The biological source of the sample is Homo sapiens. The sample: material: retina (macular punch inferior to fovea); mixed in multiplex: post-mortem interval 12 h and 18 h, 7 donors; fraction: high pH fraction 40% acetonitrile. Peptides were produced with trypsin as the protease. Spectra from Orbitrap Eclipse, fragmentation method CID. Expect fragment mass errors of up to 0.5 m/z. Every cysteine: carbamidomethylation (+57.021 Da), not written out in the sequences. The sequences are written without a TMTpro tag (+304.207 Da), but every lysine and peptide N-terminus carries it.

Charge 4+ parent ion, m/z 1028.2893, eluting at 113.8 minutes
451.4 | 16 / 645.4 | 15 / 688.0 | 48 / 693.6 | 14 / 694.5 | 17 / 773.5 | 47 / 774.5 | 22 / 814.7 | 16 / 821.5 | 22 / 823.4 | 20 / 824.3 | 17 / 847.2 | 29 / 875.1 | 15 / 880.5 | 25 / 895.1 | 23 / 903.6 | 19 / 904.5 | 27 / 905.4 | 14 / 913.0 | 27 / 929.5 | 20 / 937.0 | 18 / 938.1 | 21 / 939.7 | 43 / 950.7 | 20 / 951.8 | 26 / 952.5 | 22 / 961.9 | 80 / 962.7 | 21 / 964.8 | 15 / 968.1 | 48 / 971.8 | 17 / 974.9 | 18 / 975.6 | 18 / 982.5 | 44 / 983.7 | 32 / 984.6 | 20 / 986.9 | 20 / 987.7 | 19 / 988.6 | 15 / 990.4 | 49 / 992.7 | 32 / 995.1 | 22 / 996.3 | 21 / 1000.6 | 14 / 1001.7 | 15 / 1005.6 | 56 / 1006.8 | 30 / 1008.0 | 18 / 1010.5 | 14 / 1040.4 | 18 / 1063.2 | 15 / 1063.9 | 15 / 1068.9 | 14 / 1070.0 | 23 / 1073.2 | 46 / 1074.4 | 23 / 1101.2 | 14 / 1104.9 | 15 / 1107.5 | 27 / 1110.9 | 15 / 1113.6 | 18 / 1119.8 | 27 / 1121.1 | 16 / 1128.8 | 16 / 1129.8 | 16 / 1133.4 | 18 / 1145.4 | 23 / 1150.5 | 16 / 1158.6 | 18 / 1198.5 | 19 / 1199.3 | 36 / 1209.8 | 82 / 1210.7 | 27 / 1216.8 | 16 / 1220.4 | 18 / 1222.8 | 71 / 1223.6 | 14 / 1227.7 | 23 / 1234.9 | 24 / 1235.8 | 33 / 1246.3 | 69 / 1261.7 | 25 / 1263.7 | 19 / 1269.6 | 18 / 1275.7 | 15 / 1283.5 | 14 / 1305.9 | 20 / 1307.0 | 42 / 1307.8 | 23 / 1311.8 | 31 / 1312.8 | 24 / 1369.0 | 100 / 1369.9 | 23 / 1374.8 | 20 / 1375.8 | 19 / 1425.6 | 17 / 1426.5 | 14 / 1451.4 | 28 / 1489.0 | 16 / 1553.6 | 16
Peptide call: LLENEETQINGFCIIENFKGFTMQQAASLR (99%)
PTMs: only the fixed ones | Calculated monoisotopic mass: 4109.1211 Da | Precursor mass error: +1.7 ppm | Explained intensity: 26% | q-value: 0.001 | Source protein: Retinaldehyde-binding protein 1 (RLBP1, P12271) | Residues: 187-216 | Precursor neutral mass: 4109.128 Da | Residues whose order the peaks leave open: L1-E5, E6-Q8, F12-C13, N17-K19, G20-F21, Q25-R30
Explained peaks: 645.4 is y6 | 773.5 is y7 | 903.6 is b5 | 904.5 is y8 | 905.4 is y8 13C | 1005.6 is y9 | 1006.8 is y9 13C | 1040.4 is b15++ | 1073.2 is y16++ | 1104.9 is b16++ | 1129.8 is y17++ | 1209.8 is y11 or y18++ | 1261.7 is b8 | 1283.5 is y19++ | 1311.8 is y20++ | 1369.0 is y21++ | 1374.8 is b9 | 1375.8 is b9 13C | 1425.6 is y22++ | 1451.4 is b19++ | 1489.0 is b10 | 1553.6 is b21++